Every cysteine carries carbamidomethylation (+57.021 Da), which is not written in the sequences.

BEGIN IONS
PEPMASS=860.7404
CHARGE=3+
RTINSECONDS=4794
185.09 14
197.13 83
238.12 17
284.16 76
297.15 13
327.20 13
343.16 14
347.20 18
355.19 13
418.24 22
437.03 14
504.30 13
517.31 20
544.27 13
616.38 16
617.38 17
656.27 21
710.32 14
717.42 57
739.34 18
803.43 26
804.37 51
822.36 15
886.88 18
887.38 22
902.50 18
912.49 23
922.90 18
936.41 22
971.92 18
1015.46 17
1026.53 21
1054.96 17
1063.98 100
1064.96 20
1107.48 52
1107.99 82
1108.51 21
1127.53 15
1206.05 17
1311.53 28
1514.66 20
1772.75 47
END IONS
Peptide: AVPVSPSAVEEDEDEDGHTVVATAR
Match probability: 0.99
Modifications: none
Chemical formula: C107H170N30O44
Theoretical neutral mass: 2579.1987 Da
Intensity explained: 62%
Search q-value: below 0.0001
Taxon: Mus musculus
Residues whose order the peaks leave open: A1-V4, D12-E15, D16-H18, T23-R25
Matched peaks:
m/z 185.09: SP internal
m/z 197.13: VP internal
m/z 284.16: PVS internal
m/z 343.16: SPSA internal
m/z 347.20: y3
m/z 355.19: PSAV internal
m/z 418.24: y4
m/z 517.31: y5
m/z 616.38: y6
m/z 717.42: y7
m/z 822.36: y15^2
m/z 886.88: y16^2
m/z 887.38: y16^2 iso1
m/z 936.41: y17^2
m/z 971.92: y18^2
m/z 1015.46: y19^2
m/z 1026.53: y10
m/z 1054.96: y20-H2O^2
m/z 1063.98: y20^2
m/z 1107.48: y21^2
m/z 1108.51: b22-H2O^2
m/z 1514.66: y14
m/z 1772.75: y16

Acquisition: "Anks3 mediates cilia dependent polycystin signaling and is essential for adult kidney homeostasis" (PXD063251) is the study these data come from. The sample originates from Mus musculus. Experimental condition: strain: Pkd1 flox/flox; Pax8rtTA; TetOCre; material: primary kidney cell culture; extract: anti-Anks3 immunoprecipitate, 75 kDa gel band. The proteins had been digested by trypsin. Instrument = Q Exactive Plus.